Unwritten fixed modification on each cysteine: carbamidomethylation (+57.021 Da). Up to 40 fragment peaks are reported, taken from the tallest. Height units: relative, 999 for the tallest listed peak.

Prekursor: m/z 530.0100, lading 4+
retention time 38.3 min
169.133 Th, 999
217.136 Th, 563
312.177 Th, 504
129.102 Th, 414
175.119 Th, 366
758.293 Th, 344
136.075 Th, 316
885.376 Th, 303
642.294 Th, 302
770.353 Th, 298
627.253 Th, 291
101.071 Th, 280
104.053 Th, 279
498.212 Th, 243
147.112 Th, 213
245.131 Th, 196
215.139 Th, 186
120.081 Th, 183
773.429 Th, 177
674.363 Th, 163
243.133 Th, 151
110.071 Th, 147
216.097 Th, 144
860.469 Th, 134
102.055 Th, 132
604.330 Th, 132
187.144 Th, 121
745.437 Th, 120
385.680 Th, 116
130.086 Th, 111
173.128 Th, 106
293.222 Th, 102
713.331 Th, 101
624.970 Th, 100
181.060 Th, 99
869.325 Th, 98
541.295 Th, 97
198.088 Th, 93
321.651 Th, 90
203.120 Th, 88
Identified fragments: 175.119 y1, 312.177 y2, 642.294 y5, 321.651 y5 2+, 713.331 y6, 770.353 y7, 385.680 y7 2+, 885.376 y8, 624.970 y17 3+, 245.131 b2, 498.212 y9-H2O 2+, 217.136 a2, 198.088 internal SQ-H2O, 216.097 internal SQ, 101.071 imm. Q, 104.053 imm. M, 110.071 imm. H, 120.081 imm. F
Proposed peptide: LMVSRPFSVSQDGASQDHR
How sure: 0.90
Competing matches: none close
Molecular formula: C88H141N29O30S; Source protein: Deleted in lung and esophageal cancer protein 1 (DLEC1, Q9Y238); Location: 1520-1538; Organism: Homo sapiens

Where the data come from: The biological source of the sample is Homo sapiens. Conditions of this sample: material: ejaculated spermatozoa. Proteolysis was carried out with trypsin. Dissociation method: HCD.